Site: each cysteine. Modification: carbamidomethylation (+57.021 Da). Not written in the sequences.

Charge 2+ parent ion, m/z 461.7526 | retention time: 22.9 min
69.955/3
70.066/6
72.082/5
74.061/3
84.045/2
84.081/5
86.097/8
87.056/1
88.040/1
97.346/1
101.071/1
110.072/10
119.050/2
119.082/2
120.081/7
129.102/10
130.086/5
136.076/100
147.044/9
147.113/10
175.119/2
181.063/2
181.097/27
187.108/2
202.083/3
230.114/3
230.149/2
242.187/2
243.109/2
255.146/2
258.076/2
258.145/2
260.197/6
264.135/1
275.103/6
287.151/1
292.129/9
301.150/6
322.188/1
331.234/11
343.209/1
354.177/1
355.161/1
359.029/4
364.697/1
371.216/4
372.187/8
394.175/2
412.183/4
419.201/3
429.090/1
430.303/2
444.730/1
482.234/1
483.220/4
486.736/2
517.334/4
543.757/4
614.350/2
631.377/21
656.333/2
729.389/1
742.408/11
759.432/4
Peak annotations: 72.08 -> imm(V); 84.05 -> imm(Q-NH3); 84.08 -> imm(K-NH3); 86.10 -> imm(L/I); 87.06 -> imm(N); 101.07 -> imm(Q); 129.10 -> y1-H2O; 130.09 -> y1-NH3; 136.08 -> imm(Y); 147.11 -> y1; 187.11 -> int(SV); 202.08 -> int(NS); 242.19 -> y2-H2O; 243.11 -> int(QN); 258.15 -> int(SVA); 260.20 -> y2; 264.14 -> a2; 275.10 -> b2-NH3; 292.13 -> b2; 301.15 -> int(NSV); 331.23 -> y3; 371.22 -> y7-H2O++; 372.19 -> int(NSVA); 430.30 -> y4; 517.33 -> y5; 614.35 -> y6-NH3; 631.38 -> y6; 742.41 -> y7-NH3; 759.43 -> y7
Peptide matches:
1) YQNSVALK (prob. 99%)
Molecular formula: C41H67N11O13
Monoisotopic mass: 921.4920 Da
Error: -1.4 ppm
Intensity explained: 68%
Bond coverage: 7 of 7
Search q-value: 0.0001
Precursor neutral mass: 921.491 Da
Order not shown by the fragments: none

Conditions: In terms of species, the sample is from Moorella thermoacetica ATCC 39073. Experimental condition: strain: ATCC 39073; material: spores; treatment: sporulation at 55 °C; medium: meat liver agar; extract: total spore protein extract. Digestion of the proteins employed trypsin. Mass spectrometer Exactive Plus, fragmentation HCD.